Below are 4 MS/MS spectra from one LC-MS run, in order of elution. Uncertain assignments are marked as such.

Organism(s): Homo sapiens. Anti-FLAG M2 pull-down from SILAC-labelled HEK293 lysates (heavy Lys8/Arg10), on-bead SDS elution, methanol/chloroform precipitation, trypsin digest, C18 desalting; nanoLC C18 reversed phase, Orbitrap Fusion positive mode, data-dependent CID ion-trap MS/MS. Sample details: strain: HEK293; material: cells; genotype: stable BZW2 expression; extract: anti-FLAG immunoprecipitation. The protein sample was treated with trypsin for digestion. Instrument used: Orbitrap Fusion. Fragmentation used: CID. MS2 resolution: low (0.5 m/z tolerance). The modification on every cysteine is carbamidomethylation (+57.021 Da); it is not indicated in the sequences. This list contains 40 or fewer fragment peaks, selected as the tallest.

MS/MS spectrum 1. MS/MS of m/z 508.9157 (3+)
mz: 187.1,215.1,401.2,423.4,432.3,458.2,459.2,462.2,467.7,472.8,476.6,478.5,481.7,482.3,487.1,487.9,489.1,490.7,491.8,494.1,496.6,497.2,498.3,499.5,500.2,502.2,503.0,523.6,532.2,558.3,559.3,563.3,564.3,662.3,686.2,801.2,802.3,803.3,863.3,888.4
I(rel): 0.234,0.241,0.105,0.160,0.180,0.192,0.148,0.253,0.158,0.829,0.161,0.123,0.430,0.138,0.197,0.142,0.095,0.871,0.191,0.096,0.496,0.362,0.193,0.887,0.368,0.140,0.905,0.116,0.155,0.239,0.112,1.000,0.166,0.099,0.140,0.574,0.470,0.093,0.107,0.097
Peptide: M[+15.9949]AEKDANSVTSSLR, fair
Explained peaks: 462.2: y4 | 563.3: y5 | 467.7: y9++ | 481.7: b9++ | 532.2: b10++ | 458.2: b4-H2O | 472.8: b9-H2O++ | 423.4: b8-H2O++ or y8-H2O++ | 432.3: b8++ or y8++ | 662.3: y6 or b6 | 863.3: b8 or y8 | 503.0: parent-H2O+++ | 564.3: y5 M+1

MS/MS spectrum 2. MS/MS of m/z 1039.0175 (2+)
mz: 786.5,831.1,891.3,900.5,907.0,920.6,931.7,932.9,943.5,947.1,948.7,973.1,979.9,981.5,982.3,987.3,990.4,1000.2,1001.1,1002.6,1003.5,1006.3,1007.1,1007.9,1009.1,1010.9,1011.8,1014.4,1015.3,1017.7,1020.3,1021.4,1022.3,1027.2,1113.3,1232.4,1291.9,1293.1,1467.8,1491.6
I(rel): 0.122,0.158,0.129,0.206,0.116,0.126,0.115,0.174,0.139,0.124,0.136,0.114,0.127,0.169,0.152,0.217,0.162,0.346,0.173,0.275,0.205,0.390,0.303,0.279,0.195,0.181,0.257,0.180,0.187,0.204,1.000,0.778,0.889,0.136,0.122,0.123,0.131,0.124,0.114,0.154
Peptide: no reliable match

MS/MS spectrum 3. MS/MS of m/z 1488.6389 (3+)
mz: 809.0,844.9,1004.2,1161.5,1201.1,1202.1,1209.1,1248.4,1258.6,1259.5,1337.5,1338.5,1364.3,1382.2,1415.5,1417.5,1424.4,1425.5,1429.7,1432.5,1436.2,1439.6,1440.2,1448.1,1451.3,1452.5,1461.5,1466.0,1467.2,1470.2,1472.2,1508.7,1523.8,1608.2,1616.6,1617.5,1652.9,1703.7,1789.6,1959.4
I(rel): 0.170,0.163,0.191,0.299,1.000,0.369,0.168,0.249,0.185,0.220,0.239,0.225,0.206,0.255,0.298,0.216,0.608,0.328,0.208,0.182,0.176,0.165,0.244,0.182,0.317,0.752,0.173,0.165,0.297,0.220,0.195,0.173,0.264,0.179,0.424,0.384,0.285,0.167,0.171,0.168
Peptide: NQPYIDDEWSGLNGLSSADPNSDWNAPAEEWGNWVDEER via the M+1 peak, speculative; alternatively NQPYIDDEWSGLN[+0.9840]GLSSADPNSDWNAPAEEWGNWVDEER, speculative
Deamidation and a 13C precursor both add about 1 Da.
Explained peaks (first sequence): 1004.2: y8 | 1616.6: y13 | 809.0: y13++ | 1201.1: y20++ | 1258.6: y21++ | 1337.5: y23++ | 1466.0: y26++ | 1608.2: y29++ | 1161.5: b9 | 1248.4: b10 | 1789.6: b16 | 1424.4: b26++ | 1617.5: y13 M+1

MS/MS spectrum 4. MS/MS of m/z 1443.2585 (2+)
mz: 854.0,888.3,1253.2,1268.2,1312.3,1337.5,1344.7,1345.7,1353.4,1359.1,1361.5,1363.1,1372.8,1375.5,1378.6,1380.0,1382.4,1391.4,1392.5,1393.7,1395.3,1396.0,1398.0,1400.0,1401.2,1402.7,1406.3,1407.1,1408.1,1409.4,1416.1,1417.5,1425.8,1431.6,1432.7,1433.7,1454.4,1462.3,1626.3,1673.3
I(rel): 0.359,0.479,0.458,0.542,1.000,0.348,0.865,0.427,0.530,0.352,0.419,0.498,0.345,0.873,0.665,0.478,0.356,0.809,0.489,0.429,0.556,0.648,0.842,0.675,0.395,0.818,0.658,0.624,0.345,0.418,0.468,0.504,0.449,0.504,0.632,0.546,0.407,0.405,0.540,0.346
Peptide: none found